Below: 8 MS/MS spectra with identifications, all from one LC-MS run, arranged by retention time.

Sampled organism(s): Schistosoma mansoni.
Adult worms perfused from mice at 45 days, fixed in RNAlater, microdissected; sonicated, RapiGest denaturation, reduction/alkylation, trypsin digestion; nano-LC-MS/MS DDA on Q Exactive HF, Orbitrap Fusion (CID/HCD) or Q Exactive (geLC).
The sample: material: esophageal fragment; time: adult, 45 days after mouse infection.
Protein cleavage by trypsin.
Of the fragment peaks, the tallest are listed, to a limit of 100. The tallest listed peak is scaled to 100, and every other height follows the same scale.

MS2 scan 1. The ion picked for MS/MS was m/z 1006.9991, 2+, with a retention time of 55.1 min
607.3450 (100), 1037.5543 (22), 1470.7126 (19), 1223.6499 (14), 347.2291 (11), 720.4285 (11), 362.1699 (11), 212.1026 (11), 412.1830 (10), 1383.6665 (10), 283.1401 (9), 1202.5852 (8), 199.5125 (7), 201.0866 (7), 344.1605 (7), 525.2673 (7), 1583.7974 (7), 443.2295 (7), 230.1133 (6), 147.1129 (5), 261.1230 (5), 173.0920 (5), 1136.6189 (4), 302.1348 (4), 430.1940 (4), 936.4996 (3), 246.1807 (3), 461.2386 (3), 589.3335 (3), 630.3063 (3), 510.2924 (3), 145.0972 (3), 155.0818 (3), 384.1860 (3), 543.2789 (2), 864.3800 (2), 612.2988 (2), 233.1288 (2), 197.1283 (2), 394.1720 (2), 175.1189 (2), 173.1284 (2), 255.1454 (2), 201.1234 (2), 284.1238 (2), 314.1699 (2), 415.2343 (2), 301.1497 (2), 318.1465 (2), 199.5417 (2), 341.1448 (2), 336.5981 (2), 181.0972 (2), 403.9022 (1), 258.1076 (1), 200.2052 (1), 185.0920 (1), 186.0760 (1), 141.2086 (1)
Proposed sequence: GATAELSC(+57.02)SVTSEIPYTVK, probability 0.99
Precursor mass error: +3.2 ppm | Cleavages seen: 15 of 18 | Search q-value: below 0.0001 | Taxon: Schistosoma mansoni | Observed mass: 2011.984 Da
Annotation:
607.35 y5
1037.55 y9
1470.71 y13
1223.65 y11
347.23 y3
720.43 y6
362.17 int. PYT
212.10 b3-H2O
412.18 b5-H2O
283.14 b4-H2O
201.09 int. AE
344.16 int. PYT-H2O
525.27 b6-H2O
1583.80 y14
230.11 b3
147.11 y1
261.12 int. PY
173.09 int. AT
1136.62 y10
302.13 int. TAE
430.19 b5
936.50 y8
246.18 y2
461.24 int. PYTV
589.33 y5-H2O
630.31 b7
510.29 y4
145.10 int. AT-CO
155.08 int. AT-H2O
543.28 b6
612.30 b7-H2O
233.13 int. PY-CO
173.13 int. LS-CO
201.12 int. LS
284.12 int. TAE-H2O
314.17 int. AEL
301.15 b4

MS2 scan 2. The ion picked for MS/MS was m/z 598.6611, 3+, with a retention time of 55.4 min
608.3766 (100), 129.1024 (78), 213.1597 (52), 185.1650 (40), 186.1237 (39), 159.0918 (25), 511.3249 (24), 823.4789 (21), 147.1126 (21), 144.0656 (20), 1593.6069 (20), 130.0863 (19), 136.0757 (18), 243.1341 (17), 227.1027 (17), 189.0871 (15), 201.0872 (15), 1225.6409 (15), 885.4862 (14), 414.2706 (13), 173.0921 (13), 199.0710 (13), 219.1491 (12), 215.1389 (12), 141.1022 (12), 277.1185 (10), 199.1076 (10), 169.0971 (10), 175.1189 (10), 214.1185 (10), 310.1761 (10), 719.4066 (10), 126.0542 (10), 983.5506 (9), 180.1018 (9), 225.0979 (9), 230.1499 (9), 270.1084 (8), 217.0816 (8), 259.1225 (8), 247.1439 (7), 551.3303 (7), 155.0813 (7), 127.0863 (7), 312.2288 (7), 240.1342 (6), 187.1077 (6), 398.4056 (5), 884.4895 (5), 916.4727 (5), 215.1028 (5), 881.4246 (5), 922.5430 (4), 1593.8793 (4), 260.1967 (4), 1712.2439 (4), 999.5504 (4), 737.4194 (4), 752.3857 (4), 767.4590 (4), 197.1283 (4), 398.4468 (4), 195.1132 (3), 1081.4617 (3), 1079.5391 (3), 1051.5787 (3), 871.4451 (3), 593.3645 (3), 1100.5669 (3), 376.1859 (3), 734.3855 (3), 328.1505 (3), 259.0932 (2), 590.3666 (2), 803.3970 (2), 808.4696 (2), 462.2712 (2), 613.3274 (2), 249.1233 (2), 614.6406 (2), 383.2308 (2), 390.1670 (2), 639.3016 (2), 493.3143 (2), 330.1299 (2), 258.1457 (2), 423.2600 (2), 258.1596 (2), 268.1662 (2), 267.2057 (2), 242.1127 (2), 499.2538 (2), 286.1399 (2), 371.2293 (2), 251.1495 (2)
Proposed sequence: NVLELPEYKDAVLYK, probability 0.90
Precursor mass error: +0.2 ppm | Cleavages seen: 8 of 14 | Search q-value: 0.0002 | Taxon: Schistosoma mansoni | Observed mass: 1792.961 Da
Annotation:
129.10 y1-H2O
186.12 a2
147.11 y1
130.09 y1-NH3
136.08 imm(Y)
1225.64 y10
214.12 b2
310.18 y2
999.55 y8
593.36 y5
734.39 y12++
613.33 y10++
423.26 y3

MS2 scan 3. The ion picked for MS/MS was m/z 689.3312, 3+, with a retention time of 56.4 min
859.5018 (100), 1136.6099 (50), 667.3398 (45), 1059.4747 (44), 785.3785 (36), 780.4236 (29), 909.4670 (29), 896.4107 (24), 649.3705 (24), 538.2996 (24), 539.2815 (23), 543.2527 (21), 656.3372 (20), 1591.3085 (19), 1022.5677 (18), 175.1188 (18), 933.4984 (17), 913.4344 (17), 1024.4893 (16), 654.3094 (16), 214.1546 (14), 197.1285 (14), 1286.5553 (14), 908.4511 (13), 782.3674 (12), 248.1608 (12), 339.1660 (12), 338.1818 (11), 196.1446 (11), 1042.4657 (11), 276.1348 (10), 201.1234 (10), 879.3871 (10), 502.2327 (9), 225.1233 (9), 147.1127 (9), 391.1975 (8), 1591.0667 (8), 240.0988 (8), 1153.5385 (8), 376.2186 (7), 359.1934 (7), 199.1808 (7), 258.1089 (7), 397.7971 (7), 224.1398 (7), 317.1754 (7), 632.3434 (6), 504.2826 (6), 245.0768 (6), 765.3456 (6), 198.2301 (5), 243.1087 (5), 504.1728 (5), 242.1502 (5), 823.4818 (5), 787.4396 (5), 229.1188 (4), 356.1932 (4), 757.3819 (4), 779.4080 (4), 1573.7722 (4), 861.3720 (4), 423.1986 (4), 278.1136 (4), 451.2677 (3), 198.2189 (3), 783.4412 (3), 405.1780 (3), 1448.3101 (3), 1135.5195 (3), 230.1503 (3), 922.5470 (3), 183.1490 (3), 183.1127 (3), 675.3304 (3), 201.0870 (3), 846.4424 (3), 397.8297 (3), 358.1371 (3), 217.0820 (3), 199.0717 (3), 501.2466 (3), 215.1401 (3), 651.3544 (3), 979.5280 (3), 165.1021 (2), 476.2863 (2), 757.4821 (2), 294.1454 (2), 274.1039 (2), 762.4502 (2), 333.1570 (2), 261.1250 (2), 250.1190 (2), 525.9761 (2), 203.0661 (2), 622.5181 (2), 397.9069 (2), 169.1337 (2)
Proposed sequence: GVRDDIEQEDEIESYLR, probability 0.90
Precursor mass error: +5.7 ppm | Cleavages seen: 11 of 16 | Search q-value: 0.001 | Observed mass: 2064.972 Da
Annotation:
667.34 y5
785.38 b7
780.42 y6
909.47 y7
896.41 b8-NH3
538.30 y4
543.25 b5
656.34 b6
175.12 y1
913.43 b8
1024.49 y8
1286.56 b11
1153.54 y9
757.38 a7
451.27 y3
1135.52 y9-H2O
Likely interfering peptide: FKDIFQEVYNQDYQTK (3+), giving y1 147.11, y2 248.16, y3 376.22, b3 391.20, b4 504.28, y4 539.28, b5 651.35, y5 654.31, b6 779.41, y6 782.37, b7 908.45, y8 1059.47

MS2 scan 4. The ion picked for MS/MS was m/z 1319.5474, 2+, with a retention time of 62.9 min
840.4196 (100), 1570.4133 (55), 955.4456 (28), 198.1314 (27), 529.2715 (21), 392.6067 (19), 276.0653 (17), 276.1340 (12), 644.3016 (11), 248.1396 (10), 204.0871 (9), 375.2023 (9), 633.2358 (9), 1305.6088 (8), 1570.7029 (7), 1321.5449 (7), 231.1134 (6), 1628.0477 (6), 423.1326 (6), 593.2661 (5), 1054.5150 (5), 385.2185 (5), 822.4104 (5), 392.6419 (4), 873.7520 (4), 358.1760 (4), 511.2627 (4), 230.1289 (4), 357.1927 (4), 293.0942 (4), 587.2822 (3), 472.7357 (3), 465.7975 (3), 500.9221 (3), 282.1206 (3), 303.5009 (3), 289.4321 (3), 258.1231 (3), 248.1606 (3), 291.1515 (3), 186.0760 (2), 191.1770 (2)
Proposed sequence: QFVC(+57.02)DFC(+57.02)DDFSYVDPVDGSHTK, probability 0.90
Precursor mass error: +0.5 ppm | Cleavages seen: 9 of 21 | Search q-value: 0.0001 | Taxon: Schistosoma mansoni | Observed mass: 2637.080 Da
Annotation:
840.42 y8
955.45 y9
529.27 y5
276.07 int. C(+57.02)D
276.13 b2
644.30 y6
248.14 a2
375.20 b3
633.24 b5-NH3
423.13 int. C(+57.02)DF
593.27 int. PVDGSH
1054.52 y10
385.22 y3
822.41 y8-H2O
358.18 b3-NH3
511.26 y5-H2O
357.19 b3-H2O
282.12 int. GSH
258.12 b2-H2O
248.16 y2

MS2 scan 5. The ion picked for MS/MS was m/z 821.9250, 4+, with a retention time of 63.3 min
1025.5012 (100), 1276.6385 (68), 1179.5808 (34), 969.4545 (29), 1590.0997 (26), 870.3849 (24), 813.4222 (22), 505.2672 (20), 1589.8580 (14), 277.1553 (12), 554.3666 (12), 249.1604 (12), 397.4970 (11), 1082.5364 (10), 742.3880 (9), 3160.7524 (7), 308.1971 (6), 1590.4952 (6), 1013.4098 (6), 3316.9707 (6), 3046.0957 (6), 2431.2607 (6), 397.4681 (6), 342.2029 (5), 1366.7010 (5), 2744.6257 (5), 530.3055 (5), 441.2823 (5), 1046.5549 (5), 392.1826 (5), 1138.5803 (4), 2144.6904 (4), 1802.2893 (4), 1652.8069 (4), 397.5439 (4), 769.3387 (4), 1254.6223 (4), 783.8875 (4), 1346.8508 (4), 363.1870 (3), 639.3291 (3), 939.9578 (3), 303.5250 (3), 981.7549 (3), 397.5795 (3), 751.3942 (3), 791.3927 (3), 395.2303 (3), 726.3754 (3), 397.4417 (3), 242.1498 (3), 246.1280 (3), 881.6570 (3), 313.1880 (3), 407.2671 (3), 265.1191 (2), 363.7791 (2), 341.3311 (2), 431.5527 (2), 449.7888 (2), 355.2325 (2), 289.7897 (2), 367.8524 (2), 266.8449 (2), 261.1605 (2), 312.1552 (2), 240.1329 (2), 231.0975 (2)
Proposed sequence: KAQILPNHFEC(+57.02)IDVTEIPPIVTENYSEK, probability 0.90
Precursor mass error: +8.3 ppm | Cleavages seen: 11 of 27 | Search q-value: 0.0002 | Taxon: Schistosoma mansoni | Observed mass: 3283.671 Da
Annotation:
1276.64 y11
1179.58 y10
969.45 y8
870.38 y7
554.37 b5
1082.54 y9
308.20 int. IPP
441.28 b4
769.34 y6
783.89 b13++
363.19 y3
939.96 b16-NH3++
726.38 b12++
313.19 int. AQI
407.27 int. PPIV
355.23 int. QIL
Likely interfering peptide: YLLDLPDAPDINQR (2+), giving b2 277.16, b4 505.27, y4 530.31, y6 742.39, y7 813.42, y9 1025.50, y10 1138.58, y12 1366.70

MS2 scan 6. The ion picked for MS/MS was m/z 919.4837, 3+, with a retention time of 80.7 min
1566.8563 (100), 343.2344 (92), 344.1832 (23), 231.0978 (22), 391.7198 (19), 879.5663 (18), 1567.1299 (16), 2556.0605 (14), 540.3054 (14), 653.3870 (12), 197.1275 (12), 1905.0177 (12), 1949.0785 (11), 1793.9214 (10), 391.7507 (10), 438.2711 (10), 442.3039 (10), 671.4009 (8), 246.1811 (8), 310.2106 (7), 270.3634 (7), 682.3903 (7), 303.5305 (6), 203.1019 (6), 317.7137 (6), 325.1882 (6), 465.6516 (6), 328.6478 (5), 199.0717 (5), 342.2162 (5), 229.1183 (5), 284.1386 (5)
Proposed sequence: TELLTLIDATTADSETSDPINLVPVK, probability 0.90
Precursor mass error: -3.1 ppm | Cleavages seen: 7 of 25 | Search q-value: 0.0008 | Observed mass: 2755.429 Da
Annotation:
343.23 y3
344.18 b3
231.10 b2
879.57 y8
540.31 b5-H2O
653.39 b6-H2O
197.13 int. VP
438.27 int. PINL
442.30 y4
671.40 b6
246.18 y2
310.21 int. LVP
203.10 a2
325.19 int. PIN
229.12 int. ID

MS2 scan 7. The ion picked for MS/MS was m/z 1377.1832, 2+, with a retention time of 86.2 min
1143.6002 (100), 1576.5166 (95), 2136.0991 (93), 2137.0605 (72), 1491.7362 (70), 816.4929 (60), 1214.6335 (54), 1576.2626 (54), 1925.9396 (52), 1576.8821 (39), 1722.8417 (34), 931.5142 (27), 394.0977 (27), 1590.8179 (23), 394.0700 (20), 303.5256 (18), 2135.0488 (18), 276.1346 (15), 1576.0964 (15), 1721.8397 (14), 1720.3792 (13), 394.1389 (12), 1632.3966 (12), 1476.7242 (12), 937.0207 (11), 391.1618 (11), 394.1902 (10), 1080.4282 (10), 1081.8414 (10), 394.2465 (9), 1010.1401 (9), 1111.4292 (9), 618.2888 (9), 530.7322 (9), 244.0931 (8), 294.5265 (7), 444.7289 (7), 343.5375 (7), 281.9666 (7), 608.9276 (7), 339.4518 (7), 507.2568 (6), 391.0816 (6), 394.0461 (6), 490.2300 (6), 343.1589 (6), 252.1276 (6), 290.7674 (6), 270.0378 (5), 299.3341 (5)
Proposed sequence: VGADFQPIGFMVYNAPDDLNTLLSR, probability 0.90
Precursor mass error: -0.4 ppm | Cleavages seen: 11 of 24 | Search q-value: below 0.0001 | Observed mass: 2752.352 Da
Annotation:
1143.60 y10
2136.10 y19
1491.74 y13
816.49 y7
1214.63 y11
1925.94 y17
931.51 y8
1590.82 y14
276.13 int. FQ
1721.84 y15
391.16 int. DFQ
618.29 b6
244.09 int. GAD
490.23 b5
343.16 b4

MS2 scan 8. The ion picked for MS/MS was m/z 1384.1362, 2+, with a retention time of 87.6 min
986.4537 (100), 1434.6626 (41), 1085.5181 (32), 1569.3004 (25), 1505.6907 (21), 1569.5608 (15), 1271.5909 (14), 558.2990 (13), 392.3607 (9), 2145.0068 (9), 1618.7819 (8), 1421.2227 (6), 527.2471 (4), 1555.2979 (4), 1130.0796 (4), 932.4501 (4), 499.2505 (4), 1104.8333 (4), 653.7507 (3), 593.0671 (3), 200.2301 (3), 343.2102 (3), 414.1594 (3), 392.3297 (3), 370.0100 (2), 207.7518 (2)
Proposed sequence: DFSWSPSDNILAYWVPESDNTPAR, probability 0.90
Precursor mass error: +0.6 ppm | Cleavages seen: 9 of 23 | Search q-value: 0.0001 | Taxon: Schistosoma mansoni | Observed mass: 2766.258 Da
Annotation:
986.45 y9
1434.66 y12
1085.52 y10
1505.69 y13
1271.59 y11
558.30 y5
2145.01 y19
1618.78 y14
527.25 int. PSDNI
343.21 y3
414.16 int. PSDN